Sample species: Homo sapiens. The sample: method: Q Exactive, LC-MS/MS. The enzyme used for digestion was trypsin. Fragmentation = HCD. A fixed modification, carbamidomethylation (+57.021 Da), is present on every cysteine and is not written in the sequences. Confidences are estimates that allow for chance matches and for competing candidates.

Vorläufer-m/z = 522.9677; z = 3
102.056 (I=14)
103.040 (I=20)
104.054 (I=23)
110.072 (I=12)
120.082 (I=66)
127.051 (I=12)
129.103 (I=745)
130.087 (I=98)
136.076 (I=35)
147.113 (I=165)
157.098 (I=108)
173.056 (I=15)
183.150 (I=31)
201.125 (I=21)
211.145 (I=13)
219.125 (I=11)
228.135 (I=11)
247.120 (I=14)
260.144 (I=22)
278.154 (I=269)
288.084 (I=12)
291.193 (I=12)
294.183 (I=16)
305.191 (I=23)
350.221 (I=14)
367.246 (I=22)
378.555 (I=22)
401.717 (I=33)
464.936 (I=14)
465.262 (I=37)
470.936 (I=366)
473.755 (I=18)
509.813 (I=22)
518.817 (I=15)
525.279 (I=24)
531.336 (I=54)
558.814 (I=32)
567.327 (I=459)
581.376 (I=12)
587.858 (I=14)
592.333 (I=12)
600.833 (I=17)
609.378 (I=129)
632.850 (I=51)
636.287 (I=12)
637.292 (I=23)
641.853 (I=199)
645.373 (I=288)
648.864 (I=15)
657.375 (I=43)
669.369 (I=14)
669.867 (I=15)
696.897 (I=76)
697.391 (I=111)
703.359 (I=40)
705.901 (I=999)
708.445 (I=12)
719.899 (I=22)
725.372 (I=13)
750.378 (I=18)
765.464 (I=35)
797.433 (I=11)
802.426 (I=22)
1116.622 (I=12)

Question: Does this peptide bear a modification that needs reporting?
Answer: None.

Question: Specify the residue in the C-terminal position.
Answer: Lysine, written K.

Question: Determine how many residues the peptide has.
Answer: 14 residues long.

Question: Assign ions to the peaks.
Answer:
y1: 147.113
y2: 278.154
y6: 703.359
y7: 802.426
y7(2+): 401.717
y10(2+): 600.833
y11(2+): 657.375
y12(2+): 705.901
y12(3+): 470.936
b2: 157.098
b7: 765.464
b10(2+): 509.813
b11(2+): 587.858
b12(2+): 645.373
y1-NH3: 130.087
y2-H2O: 260.144
y11-NH3(2+): 648.864
y12-H2O(2+): 696.897
y12-NH3(2+): 697.391
a2: 129.103
internal PI-CO: 183.150
internal PI: 211.145
internal PIR: 367.246
internal PIRLE: 609.378
internal PIRLEV: 708.445
E immonium: 102.056
M immonium: 104.054

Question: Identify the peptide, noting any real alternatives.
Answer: GVPIRLEVGPRDMK [99%]